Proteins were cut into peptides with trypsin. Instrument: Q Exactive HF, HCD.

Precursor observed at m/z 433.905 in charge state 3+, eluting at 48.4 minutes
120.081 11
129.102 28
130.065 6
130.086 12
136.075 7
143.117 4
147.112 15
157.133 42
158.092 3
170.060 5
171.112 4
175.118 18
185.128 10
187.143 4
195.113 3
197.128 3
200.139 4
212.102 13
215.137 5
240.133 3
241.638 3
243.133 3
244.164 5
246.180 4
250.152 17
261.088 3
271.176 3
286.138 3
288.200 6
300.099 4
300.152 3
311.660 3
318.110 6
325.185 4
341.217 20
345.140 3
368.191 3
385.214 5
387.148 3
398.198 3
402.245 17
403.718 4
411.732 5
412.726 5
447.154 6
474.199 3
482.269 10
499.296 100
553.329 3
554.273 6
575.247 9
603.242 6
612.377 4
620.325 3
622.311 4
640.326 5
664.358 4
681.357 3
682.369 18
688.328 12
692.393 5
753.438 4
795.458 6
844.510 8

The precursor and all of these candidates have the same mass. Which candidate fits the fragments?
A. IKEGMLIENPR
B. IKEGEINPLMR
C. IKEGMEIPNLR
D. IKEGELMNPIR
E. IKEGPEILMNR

C

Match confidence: 0.99
Fragment annotation:
mz,ion
158.09,y_1-NH3
175.12,y_1
241.64,y_4-NH3^2
250.15,y_4^2
271.18,y_2-NH3
288.20,y_2
300.10,int(EGM-H2O)
318.11,int(EGM)
325.19,int(IPN)
385.21,y_3-NH3
402.25,y_3
447.15,int(EGME)
482.27,y_4-NH3
499.30,y_4
612.38,y_5
688.33,b_6